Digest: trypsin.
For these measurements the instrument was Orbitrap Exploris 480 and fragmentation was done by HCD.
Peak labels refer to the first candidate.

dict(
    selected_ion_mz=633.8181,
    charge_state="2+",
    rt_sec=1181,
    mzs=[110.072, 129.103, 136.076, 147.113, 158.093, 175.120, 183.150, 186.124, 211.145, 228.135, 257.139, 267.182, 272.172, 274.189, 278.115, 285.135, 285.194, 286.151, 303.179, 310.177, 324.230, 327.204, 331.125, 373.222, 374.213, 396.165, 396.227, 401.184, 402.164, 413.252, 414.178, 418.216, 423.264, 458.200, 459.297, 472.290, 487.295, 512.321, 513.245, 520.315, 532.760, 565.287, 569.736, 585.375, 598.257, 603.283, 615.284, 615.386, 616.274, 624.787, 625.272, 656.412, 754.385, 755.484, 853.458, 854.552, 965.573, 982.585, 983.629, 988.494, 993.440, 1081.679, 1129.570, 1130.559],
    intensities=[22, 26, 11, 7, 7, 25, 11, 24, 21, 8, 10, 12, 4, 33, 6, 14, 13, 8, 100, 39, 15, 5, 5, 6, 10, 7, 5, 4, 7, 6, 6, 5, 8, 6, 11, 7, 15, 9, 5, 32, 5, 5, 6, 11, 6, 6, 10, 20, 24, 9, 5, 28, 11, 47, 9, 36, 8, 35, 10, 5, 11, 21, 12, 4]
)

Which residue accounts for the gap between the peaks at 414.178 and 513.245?
The residue mass of valine (V) is 99.068, which matches the gap of 99.067.

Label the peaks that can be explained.
110.072: imm. H, 158.093: y1-NH3, 175.120: y1, 257.139: a2, 274.189: y2, 285.135: b2, 396.165: b3-H2O, 414.178: b3, 513.245: b4, 565.287: y9^2, 754.385: y6, 853.458: y7, 993.440: b8, 1129.570: y9

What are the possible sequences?
1) HFEVHLDDVR (99%)
Probably mixed in: GKVQVVAIVTPR, charge 2, m/z 633.90; its peaks: 186.124: b2, 272.172: y2, 285.194: b3, 373.222: y3, 413.252: b4, 472.290: y4, 512.321: b5, 585.375: y5, 656.412: y6, 755.484: y7, 854.552: y8, 1081.679: y10